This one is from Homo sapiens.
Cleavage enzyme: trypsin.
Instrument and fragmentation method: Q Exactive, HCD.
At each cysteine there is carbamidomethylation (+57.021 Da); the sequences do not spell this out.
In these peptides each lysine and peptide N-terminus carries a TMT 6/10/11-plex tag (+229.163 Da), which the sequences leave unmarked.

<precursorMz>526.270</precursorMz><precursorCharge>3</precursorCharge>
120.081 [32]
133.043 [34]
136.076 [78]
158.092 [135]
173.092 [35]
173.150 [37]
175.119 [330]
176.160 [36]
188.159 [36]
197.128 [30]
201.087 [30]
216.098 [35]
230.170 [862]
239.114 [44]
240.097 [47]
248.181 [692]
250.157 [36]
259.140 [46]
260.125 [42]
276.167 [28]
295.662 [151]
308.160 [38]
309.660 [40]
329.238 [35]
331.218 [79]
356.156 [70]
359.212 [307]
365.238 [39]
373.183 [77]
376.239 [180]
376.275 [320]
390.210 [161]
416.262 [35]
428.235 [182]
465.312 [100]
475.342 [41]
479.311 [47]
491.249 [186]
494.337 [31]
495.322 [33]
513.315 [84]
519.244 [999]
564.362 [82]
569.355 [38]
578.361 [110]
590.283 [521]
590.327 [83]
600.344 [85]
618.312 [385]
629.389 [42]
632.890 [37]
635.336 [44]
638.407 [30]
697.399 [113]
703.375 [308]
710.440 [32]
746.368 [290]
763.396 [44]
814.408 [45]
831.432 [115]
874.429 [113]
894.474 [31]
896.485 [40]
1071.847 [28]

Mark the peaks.
175.12 = y(1), 276.17 = y(2), 390.21 = y(3), 703.38 = y(6), 831.43 = y(7), 359.21 = b(1), 519.24 = b(2), 618.31 = b(3), 746.37 = b(4), 874.43 = b(5), 158.09 = y(1)-NH3, 259.14 = y(2)-NH3, 373.18 = y(3)-NH3, 814.41 = y(7)-NH3, 331.22 = a(1), 491.25 = a(2), 173.09 = internal AE-CO, 201.09 = internal AE, 216.10 = internal NT, 133.04 = immonium C(cam), 230.17 = whole tag

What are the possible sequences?
ECVQQLAENTR (confidence 0.99)